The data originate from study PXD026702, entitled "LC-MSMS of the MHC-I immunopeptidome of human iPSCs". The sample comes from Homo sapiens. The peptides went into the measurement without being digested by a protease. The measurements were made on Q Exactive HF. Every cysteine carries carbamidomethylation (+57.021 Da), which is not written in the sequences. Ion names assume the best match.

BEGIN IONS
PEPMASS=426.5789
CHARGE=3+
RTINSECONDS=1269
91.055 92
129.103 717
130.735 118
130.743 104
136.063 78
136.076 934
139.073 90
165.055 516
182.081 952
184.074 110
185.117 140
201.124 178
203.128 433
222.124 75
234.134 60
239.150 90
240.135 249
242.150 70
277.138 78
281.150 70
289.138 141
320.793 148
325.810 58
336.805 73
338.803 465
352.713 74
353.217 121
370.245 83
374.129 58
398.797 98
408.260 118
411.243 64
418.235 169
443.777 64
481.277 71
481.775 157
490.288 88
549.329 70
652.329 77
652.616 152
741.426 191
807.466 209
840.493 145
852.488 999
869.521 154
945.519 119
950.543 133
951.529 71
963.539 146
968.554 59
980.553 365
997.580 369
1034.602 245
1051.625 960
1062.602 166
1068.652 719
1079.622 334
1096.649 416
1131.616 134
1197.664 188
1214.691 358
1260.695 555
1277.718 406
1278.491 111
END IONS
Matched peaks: 182.081 y_1 +Y, 281.150 y_2 +V, 652.329 y_5 +DKQ, 370.245 b_3 +KQL, 741.426 b_6 +QKD, 869.521 b_7 +K, 997.580 b_8 +Q, 1096.649 b_9 +V, 1131.616 y_9-18, 239.150 b_2-18, 240.135 b_2-17, 353.217 b_3-17, 481.277 b_4-17, 852.488 b_7-17, 980.553 b_8-17, 490.288 b_8-18^2+, 1079.622 b_9-17, 1068.652 a_9, 1277.718 p, 136.076 Imm-Y
Match: KQLQKDKQVY [firm]
PTMs: none
Elemental formula: C57H96N16O17
Bonds covered: 6 of 9
Source protein: Guanine nucleotide-binding protein G(s) subunit alpha isoforms short (GNAS, P63092)
Precursor neutral mass: 1276.715 Da
Residues the ladder does not order: K1-L3, Q4-K5